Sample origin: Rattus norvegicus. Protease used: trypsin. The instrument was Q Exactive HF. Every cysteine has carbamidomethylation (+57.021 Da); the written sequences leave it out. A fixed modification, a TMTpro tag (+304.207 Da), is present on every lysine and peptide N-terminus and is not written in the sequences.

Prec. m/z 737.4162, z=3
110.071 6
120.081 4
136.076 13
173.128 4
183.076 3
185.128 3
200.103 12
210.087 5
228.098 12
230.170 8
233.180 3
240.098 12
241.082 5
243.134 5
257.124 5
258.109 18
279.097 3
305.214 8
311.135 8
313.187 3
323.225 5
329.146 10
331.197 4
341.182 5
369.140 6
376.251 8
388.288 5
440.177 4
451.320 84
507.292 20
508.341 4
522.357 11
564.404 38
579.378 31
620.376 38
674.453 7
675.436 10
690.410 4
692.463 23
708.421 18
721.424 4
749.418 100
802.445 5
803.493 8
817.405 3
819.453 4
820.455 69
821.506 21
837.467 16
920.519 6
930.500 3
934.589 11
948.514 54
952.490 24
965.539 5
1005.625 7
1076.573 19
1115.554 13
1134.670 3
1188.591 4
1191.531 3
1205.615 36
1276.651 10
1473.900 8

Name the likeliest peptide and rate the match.
  AMLEAQQEALEQLK [very strong, 99%]

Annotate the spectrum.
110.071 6 none
120.081 4 none
136.076 13 none
173.128 4 none
183.076 3 none
185.128 3 internal-AL
200.103 12 internal-AQ
210.087 5 none
228.098 12 none
230.170 8 none
233.180 3 none
240.098 12 internal-QE-H2O
241.082 5 none
243.134 5 internal-LE
257.124 5 internal-QQ
258.109 18 internal-QE
279.097 3 none
305.214 8 tag ion
311.135 8 internal-EAQ-H2O
313.187 3 none
323.225 5 none
329.146 10 internal-EAQ
331.197 4 none
341.182 5 none
369.140 6 none
376.251 8 b1
388.288 5 none
440.177 4 none
451.320 84 y1
507.292 20 b2
508.341 4 none
522.357 11 none
564.404 38 y2
579.378 31 none
620.376 38 b3
674.453 7 y3-H2O
675.436 10 y3-NH3
690.410 4 none
692.463 23 y3
708.421 18 none
721.424 4 a4
749.418 100 b4
802.445 5 b5-H2O
803.493 8 y4-H2O
817.405 3 none
819.453 4 none
820.455 69 b5
821.506 21 y4
837.467 16 none
920.519 6 a6
930.500 3 b6-H2O
934.589 11 y5
948.514 54 b6
952.490 24 none
965.539 5 none
1005.625 7 y6
1076.573 19 b7
1115.554 13 none
1134.670 3 y7
1188.591 4 b8-NH3
1191.531 3 none
1205.615 36 b8
1276.651 10 b9
1473.900 8 none

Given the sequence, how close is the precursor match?
The calculated m/z comes out at 737.4164, for an error of -0.3 ppm.

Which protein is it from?
Large ribosomal subunit protein mL40 (Mrpl40, P83565), residues 138 to 151; it is shared, with other genes numbering 1.

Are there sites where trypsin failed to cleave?
No missed cleavages.

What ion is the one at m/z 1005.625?
Peak at m/z 1005.625, assigned y6: the last 6 residues (ALEQLK), charge 1+.